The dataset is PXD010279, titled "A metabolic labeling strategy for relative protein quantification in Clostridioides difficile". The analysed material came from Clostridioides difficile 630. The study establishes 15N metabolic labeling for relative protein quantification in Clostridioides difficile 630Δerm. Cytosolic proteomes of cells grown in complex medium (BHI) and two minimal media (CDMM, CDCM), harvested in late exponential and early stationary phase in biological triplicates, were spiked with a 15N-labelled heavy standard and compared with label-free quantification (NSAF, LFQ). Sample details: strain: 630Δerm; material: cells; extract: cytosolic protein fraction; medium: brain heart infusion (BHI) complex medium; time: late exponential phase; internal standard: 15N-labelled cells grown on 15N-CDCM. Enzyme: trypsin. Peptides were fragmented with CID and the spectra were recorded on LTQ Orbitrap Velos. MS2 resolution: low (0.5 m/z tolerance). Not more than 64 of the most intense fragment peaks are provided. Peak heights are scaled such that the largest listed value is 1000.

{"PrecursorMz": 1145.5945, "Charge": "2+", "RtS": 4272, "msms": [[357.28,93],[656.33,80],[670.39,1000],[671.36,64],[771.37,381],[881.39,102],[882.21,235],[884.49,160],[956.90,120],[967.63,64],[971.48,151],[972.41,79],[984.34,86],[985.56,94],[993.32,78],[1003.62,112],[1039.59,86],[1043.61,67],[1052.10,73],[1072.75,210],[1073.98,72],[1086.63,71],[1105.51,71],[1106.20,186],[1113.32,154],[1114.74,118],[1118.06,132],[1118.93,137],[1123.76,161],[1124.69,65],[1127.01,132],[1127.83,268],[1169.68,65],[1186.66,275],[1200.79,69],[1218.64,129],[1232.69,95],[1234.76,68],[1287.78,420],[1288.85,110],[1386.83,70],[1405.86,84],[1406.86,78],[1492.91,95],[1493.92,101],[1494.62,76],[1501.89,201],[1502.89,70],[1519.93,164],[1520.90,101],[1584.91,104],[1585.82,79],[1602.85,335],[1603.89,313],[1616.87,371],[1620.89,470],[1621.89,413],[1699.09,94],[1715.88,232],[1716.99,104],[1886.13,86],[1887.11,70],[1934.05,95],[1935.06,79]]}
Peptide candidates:
  GFTVGIVDDVTNTSLTPSEPIK, 0.99
Mods: none
Elemental formula: C101H164N24O36
Mass error: +0.2 ppm
Share of listed intensity explained: 69%
Bond coverage: 15 of 21
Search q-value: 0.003
Source protein: Pyruvate:ferredoxin oxidoreductase (pfo, Q183B6)
Organism: Clostridioides difficile
Neutral mass: 2289.174 Da
Peptide ends: one end was not made by the enzyme
Stretches of unproven order: G1-F2, G5-I6, P17-E19, P20-K22
Fragment matches:
- 357.28: y3
- 670.39: y6
- 771.37: y7
- 884.49: y8
- 971.48: y9
- 1072.75: y10
- 1186.66: y11
- 1287.78: y12
- 1386.83: y13
- 1501.89: y14
- 1616.87: y15
- 1715.88: y16
- 1886.13: y18
- 993.32: y19++
- 1043.61: y20++
- 1003.62: b10
- 1218.64: b12
- 1519.93: b15
- 1620.89: b16
- 1934.05: b19
- 1169.68: y11-NH3
- 984.34: y19-H2O++
- 656.33: b7-H2O
- 985.56: b10-H2O
- 1086.63: b11-H2O
- 1200.79: b12-H2O
- 1602.85: b16-H2O
- 671.36: y6 isotope
- 972.41: y9 isotope
- 1288.85: y12 isotope
- 1520.90: b15 isotope
- 1603.89: b16-H2O isotope
- 1621.89: b16 isotope
- 1716.99: y16 isotope
- 1887.11: y18 isotope
- 1935.06: b19 isotope